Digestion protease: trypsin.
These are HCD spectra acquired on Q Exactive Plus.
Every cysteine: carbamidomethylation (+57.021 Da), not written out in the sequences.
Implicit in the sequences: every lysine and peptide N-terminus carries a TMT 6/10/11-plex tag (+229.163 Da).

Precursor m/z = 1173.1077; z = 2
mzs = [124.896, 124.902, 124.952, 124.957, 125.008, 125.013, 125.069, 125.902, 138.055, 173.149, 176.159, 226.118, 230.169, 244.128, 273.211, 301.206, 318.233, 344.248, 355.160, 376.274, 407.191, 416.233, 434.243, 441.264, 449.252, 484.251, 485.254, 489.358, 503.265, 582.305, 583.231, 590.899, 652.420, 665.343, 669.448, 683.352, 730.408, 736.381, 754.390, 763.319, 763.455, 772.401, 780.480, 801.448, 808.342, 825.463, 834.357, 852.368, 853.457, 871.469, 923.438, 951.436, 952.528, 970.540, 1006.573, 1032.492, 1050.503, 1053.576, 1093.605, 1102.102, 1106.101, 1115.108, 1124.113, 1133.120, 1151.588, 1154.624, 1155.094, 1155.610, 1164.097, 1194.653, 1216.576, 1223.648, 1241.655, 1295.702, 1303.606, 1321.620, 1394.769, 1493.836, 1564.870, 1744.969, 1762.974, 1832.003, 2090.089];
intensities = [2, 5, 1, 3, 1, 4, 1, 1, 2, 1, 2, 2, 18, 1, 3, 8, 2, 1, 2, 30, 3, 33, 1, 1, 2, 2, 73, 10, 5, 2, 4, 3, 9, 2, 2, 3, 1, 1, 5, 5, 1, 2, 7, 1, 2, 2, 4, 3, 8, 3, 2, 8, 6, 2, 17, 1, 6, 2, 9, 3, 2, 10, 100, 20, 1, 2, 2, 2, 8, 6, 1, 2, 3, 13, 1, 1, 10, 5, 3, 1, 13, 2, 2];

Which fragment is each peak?
tag ion (230.169), a1 (273.211), b1 (301.206), internal-PEQ (355.160), y1 (376.274), b2 (416.233), b3-H3PO4 (485.254), y2 (489.358), b4-H3PO4 (582.305), b3 (583.231), y3 (652.420), b5-H3PO4 (683.352), b6-H3PO4 (754.390), b5-H2O (763.319), y4-NH3 (763.455), y4 (780.480), b6-H2O (834.357), b6 (852.368), b7-H3PO4 (853.457), a7 (923.438), b7 (951.436), b8-H3PO4 (952.528), y6 (1006.573), b8-H2O (1032.492), b8 (1050.503), b9-H3PO4 (1053.576), y7 (1093.605), precursor-H3PO4++ (1124.113), b10-H3PO4 (1154.624), precursor-H2O++ (1164.097), y8 (1194.653), b11-H3PO4 (1241.655), y9 (1295.702), b11-H2O (1321.620), y10 (1394.769), y11 (1493.836), y12 (1564.870), y14-H2O (1744.969), y14 (1762.974), y15-H3PO4 (1832.003)

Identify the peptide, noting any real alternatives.
ADS[Phospho]PTAVVTTSPEQYIK - confident, 99%